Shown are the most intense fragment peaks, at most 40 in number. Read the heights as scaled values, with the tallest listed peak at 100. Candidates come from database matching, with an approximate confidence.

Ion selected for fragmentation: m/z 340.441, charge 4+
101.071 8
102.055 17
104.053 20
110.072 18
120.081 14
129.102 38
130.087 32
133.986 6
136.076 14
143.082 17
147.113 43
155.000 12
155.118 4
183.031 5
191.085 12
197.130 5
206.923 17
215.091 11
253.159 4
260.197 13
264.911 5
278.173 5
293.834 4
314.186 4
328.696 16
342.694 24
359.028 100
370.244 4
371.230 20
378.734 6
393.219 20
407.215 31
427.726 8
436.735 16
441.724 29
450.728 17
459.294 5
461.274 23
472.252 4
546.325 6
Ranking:
1. RRLEEESAQLK (secure)
Molecular formula: C56H99N19O20
Bond coverage: 6 of 10
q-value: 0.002
From protein: Rab GTPase-activating protein 1 (Rabgap1, A2AWA9)
Location: 898-908
Species: Mus musculus
Order not fixed by the main ion series: R1-E4, A8-Q9
Peak identities:
| m/z | ion |
|---|---|
| 147.11 | y1 +K |
| 260.20 | y2 +L |
| 459.29 | y4 +AQ |
| 546.33 | y5 +S |
| 278.17 | b4^2+ |
| 342.69 | b5^2+ +E |
| 407.22 | b6^2+ +E |
| 450.73 | b7^2+ +S |
| 129.10 | y1-H2O |
| 130.09 | y1-NH3 |
| 370.24 | y3-H2O |
| 371.23 | y3-NH3 |
| 441.72 | b7-H2O^2+ |
| 101.07 | imm. Q |
| 102.06 | imm. E |

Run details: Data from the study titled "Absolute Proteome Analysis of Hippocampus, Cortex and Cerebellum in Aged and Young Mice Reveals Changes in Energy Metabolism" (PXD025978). organism=Mus musculus. Conditions of this sample: strain: C57BL/10J; extract: SDS lysate, MED FASP LysC and trypsin digest. Peptides were produced with trypsin as the protease. Instrument: Q Exactive HF, HCD.